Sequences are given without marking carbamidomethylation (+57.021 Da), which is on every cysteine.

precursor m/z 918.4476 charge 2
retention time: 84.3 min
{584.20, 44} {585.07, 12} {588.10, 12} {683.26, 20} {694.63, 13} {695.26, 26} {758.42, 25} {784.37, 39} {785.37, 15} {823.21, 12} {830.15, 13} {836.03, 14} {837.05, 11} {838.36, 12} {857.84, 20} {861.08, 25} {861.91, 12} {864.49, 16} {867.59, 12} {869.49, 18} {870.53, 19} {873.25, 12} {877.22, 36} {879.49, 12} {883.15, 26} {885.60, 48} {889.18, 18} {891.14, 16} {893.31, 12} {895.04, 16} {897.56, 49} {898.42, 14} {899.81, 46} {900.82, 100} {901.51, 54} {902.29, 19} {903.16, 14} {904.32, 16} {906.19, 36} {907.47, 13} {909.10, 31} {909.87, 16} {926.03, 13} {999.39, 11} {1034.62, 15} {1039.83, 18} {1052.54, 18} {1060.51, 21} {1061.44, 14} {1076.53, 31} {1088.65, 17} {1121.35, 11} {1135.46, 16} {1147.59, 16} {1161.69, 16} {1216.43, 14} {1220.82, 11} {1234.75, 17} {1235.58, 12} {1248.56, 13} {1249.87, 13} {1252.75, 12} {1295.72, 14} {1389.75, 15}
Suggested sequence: LVDMETSYLTVDFFR
Est. probability: 99%
Elemental formula: C84H126N18O26S | Theoretical neutral mass: 1834.8811 Da | Error: -0.3 ppm | Cleavages seen: 7 of 14 | Observed mass: 1834.881 Da
Peak labels:
- y4, 584.20
- y5, 683.26
- y6, 784.37
- y7, 897.56
- y8, 1060.51
- y9, 1147.59
- y10, 1248.56
- b5, 588.10
- b9, 1052.54
- b11, 1252.75
- y7-H2O, 879.49
- b10-H2O, 1135.46
- precursor-H2O++, 909.10
- y4 isotope, 585.07
- y6 isotope, 785.37
- y7 isotope, 898.42
- y8 isotope, 1061.44

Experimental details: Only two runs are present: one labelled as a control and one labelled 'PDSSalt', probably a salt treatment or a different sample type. Proteolysis was carried out with trypsin. The data were collected using CID fragmentation. Fragment m/z values are accurate only to about 0.5.